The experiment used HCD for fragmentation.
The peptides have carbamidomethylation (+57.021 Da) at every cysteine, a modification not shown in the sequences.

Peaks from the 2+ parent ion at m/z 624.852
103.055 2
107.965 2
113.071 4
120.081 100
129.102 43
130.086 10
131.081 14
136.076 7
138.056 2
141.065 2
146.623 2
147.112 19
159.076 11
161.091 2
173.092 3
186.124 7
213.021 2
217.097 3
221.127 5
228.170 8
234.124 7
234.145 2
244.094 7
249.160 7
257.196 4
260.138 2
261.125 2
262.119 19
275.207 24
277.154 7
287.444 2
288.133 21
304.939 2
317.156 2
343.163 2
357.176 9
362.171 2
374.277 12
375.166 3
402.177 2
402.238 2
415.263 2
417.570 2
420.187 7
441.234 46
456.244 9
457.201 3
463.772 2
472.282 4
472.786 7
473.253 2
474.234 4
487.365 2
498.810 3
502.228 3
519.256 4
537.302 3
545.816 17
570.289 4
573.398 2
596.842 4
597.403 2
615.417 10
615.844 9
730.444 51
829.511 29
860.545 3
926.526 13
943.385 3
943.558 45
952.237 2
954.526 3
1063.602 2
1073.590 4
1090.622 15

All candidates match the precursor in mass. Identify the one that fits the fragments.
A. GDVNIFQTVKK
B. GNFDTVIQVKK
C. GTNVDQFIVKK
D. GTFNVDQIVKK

The peptide is GTFNVDQIVKK (D). Matching the b and y ions to the spectrum gives 3 for A, 4 for B, 7 for C and 15 for D.

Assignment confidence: high
Fragment annotation:
120.081 immonium F
129.102 y1-H2O
130.086 y1-NH3
131.081 a2
141.065 b2-H2O
147.112 y1
159.076 b2
228.170 int VK
234.124 int FN-CO
244.094 int DQ
257.196 y2-H2O
262.119 int FN
275.207 y2
288.133 b3-H2O
343.163 int VDQ
357.176 int DQI
374.277 y3
402.177 b4-H2O
415.263 y7++
420.187 b4
456.244 int VDQI
457.201 int NVDQ
463.772 y8-NH3++
472.282 y8++
487.365 y4
502.228 b5-NH3
519.256 b5
537.302 y9-NH3++
545.816 y9++
615.417 y5
615.844 p-H2O++
730.444 y6
829.511 y7
926.526 y8-NH3
943.558 y8
1073.590 y9-NH3
1090.622 y9